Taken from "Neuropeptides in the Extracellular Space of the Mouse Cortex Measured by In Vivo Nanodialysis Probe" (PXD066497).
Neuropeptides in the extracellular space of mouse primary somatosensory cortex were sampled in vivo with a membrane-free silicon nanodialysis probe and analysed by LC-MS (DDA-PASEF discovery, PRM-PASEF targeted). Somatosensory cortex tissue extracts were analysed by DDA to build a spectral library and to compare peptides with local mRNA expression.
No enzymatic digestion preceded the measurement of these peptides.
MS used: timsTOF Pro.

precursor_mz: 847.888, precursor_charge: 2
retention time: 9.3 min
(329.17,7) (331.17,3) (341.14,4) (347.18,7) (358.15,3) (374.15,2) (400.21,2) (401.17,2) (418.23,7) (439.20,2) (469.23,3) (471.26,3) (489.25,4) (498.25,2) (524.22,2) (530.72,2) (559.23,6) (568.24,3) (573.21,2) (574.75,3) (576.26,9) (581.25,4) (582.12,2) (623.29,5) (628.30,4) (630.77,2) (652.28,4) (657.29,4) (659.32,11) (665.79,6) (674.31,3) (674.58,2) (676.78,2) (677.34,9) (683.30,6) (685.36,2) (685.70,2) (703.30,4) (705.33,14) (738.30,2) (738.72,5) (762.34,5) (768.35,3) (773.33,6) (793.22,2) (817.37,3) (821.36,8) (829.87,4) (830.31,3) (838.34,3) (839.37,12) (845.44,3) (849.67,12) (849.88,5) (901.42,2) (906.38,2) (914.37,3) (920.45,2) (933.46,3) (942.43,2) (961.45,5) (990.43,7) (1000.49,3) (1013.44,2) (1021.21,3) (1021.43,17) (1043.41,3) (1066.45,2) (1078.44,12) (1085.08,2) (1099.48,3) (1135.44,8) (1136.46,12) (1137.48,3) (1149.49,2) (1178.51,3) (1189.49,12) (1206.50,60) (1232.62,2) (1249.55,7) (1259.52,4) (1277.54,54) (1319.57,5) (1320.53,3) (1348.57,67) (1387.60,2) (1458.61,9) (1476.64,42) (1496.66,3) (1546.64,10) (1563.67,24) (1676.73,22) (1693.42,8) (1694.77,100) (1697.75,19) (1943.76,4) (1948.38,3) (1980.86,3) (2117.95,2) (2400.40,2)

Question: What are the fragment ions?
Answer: 418.23 [y4], 990.43 [y12], 705.33 [b6], 762.34 [b7], 906.38 [b9], 1021.43 [b10], 1078.44 [b11], 568.24 [b12²⁺], 1206.50 [b13], 1277.54 [b14], 1348.57 [b15], 1476.64 [b16], 1563.67 [b17], 329.17 [y3-H2O], 400.21 [y4-H2O], 471.26 [y5-H2O], 530.72 [b11-H2O²⁺], 559.23 [b12-H2O²⁺], 1189.49 [b13-NH3], 1259.52 [b14-H2O], 630.77 [b14-NH3²⁺], 665.79 [b15-H2O²⁺], 1458.61 [b16-H2O], 1546.64 [b17-NH3], 773.33 [b17-H2O²⁺], 1178.51 [a13], 1249.55 [a14], 839.37 [p-NH3²⁺]

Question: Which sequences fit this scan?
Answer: AQGRYEGSGDGGAAAQSL
Est. probability: 0.99

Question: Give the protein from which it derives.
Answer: Fructose-bisphosphate aldolase C (Aldoc, P05063), residues 339 to 356.

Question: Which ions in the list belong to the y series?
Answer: y4 and y12.